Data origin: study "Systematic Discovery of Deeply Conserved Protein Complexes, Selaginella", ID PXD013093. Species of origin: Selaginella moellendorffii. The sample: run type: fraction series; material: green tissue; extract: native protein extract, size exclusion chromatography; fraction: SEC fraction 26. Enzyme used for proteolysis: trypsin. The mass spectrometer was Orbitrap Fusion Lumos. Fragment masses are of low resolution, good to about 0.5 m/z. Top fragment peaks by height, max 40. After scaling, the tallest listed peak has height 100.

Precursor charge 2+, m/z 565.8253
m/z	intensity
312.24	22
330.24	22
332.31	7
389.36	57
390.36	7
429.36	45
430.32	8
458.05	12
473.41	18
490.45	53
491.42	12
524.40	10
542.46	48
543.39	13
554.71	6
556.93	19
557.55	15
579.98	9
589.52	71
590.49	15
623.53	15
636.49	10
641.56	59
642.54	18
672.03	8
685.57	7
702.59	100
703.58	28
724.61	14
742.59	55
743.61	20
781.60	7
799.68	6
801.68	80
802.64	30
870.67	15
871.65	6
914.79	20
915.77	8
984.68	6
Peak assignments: 332.31 is y(3) | 389.36 is y(4) | 490.45 is y(5) | 589.52 is y(6) | 702.59 is y(7) | 801.68 is y(8) | 914.79 is y(9) | 458.05 is y(9) 2+ | 330.24 is b(3) | 429.36 is b(4) | 542.46 is b(5) | 641.56 is b(6) | 742.59 is b(7) | 799.68 is b(8) | 870.67 is b(9) | 984.68 is b(10) | 473.41 is y(5)-NH3 | 685.57 is y(7)-NH3 | 312.24 is b(3)-H2O | 524.40 is b(5)-H2O | 623.53 is b(6)-H2O | 724.61 is b(7)-H2O | 781.60 is b(8)-H2O | 556.93 is p-H2O 2+ | 390.36 is y(4) 13C | 430.32 is b(4) 13C | 491.42 is y(5) 13C | 543.39 is b(5) 13C | 590.49 is y(6) 13C | 642.54 is b(6) 13C | 703.58 is y(7) 13C | 743.61 is b(7) 13C | 802.64 is y(8) 13C | 871.65 is b(9) 13C | 915.77 is y(9) 13C
Leading candidate: DTIVLVTGANK
Conf.: 99%
Modifications: none
Formula: C49H87N13O17
Monoisotopic mass: 1129.6343 Da
Intensity explained: 95%
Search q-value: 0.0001
Order not fixed by the main ion series: D1-T2